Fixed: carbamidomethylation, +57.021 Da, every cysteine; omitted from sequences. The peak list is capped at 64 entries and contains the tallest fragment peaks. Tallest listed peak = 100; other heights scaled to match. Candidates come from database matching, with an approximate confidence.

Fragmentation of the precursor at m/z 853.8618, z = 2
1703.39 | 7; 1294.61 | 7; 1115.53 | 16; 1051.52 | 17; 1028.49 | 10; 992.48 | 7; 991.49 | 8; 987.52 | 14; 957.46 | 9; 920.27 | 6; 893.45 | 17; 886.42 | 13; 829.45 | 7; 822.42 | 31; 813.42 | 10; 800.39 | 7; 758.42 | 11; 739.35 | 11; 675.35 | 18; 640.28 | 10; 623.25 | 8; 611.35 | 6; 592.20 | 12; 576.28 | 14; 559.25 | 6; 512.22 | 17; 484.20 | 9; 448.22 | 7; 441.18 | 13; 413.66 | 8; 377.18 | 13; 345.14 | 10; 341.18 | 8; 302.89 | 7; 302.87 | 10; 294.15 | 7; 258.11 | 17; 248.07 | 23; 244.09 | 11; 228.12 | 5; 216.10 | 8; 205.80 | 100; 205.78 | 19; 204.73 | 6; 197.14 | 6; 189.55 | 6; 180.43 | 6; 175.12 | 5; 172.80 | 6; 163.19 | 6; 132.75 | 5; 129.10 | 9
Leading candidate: SCTNESAAFVQAM(ox)M(ox)K (0.99)
Explained intensity: 46%
From protein: Carnitine O-palmitoyltransferase 1, muscle isoform (Cpt1b, Q924X2)
Taxon: Mus musculus
Order not shown by the fragments: S1-C2, T3-E5, M14-K15
Explained peaks: y7-CH4SO (822.42), b2 (248.07), y6-CH4SO (675.35), y4 (512.22), y10-CH4SO (1051.52), y8-CH4SO (893.45), y10 (1115.53), y5-CH4SO (576.28), y3-CH4SO (377.18), y3 (441.18), y7 (886.42), b5 (592.20), y6 (739.35), y9 (1028.49), y5 (640.28), int TNE (345.14), y1-H2O (129.10), y8 (957.46), y5-NH3 (623.25), y4-CH4SO (448.22), y12-CH4SO (1294.61), y2 (294.15)

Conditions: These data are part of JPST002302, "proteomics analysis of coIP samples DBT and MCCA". The analysed material came from Mus musculus. Sample details: genotype: wild type; treatment: IgG control pull-down. Proteins were subjected to digestion with trypsin. These are HCD spectra acquired on Q Exactive.